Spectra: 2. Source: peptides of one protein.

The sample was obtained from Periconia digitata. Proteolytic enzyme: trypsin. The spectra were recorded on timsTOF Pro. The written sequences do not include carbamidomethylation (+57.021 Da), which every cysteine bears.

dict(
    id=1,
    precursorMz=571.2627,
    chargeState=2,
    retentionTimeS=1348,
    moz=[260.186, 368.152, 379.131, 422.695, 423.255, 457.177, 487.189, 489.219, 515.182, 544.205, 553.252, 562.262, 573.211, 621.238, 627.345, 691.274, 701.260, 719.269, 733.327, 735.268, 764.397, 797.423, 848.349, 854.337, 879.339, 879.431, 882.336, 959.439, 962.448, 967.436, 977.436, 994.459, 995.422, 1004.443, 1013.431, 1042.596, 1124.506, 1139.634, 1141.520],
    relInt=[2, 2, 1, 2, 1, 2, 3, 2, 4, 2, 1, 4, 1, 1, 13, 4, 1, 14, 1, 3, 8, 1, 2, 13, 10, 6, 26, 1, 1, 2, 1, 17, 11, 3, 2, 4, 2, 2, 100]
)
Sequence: FDDHGFYIK (confident)
Explained peaks:
* 423.255 = y3
* 627.345 = y5
* 764.397 = y6
* 879.431 = y7
* 994.459 = y8
* 515.182 = b4
* 719.269 = b6
* 882.336 = b7
* 995.422 = b8
* 977.436 = y8-17
* 701.260 = b6-18
* 489.219 = b8-18(2+)
* 487.189 = a4
* 691.274 = a6
* 854.337 = a7
* 562.262 = parent-18(2+)
* 1141.520 = parent
* 457.177 = int(DHGF)

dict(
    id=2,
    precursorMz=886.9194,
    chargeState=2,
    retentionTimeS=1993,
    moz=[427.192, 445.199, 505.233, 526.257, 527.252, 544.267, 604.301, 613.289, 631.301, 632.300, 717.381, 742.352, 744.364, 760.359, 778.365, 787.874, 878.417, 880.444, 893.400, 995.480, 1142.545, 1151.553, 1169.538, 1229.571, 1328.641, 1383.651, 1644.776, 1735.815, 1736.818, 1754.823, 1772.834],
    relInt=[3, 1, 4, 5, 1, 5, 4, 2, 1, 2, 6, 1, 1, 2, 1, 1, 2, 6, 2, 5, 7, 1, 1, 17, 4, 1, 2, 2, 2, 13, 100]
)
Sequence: AGASGTVSFDYLVDASGR (confident)
Explained peaks:
* 505.233 = y5
* 604.301 = y6
* 717.381 = y7
* 880.444 = y8
* 995.480 = y9
* 1142.545 = y10
* 1229.571 = y11
* 1328.641 = y12
* 1644.776 = y16
* 445.199 = b6
* 544.267 = b7
* 631.301 = b8
* 778.365 = b9
* 893.400 = b10
* 1169.538 = b12
* 1383.651 = b14
* 427.192 = b6-18
* 526.257 = b7-18
* 613.289 = b8-18
* 760.359 = b9-18
* 878.417 = parent-17(2+)
* 1772.834 = parent

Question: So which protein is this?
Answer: FAD/NAD(P)-binding domain-containing protein (PDIGIT_LOCUS13731, A0A9W4XWA4).

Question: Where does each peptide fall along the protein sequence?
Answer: FDDHGFYIK (67-75), AGASGTVSFDYLVDASGR (166-183).

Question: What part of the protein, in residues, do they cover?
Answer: Sequence coverage: 27/537 residues, 5%.